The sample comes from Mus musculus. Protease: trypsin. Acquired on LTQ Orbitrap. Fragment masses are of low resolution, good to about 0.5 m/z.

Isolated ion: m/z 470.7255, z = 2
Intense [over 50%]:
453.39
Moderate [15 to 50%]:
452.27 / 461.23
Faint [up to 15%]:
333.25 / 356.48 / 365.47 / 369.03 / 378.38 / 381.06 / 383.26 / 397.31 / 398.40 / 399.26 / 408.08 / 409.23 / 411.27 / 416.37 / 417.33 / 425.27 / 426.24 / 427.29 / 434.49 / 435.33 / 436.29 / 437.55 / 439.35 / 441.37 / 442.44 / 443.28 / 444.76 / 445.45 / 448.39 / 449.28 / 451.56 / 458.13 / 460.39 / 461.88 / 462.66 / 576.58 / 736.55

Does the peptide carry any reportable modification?
Yes, namely carbamidomethylation on C3.

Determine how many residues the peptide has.
It contains 8 residues.

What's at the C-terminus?
Arginine, i.e. R.

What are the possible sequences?
FGC[Carbamidomethyl]KDSAR (0.98)

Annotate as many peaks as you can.
y3 at 333.25 | y4 at 448.39 | y5 at 576.58 | y6 at 736.55 | y6 2+ at 369.03 | y7 2+ at 397.31 | p-H2O 2+ at 461.88 | y4 isotope at 449.28

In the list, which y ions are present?
y3, y4, y5, y6 and y7.

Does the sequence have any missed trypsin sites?
1, on the C-terminal side of K4.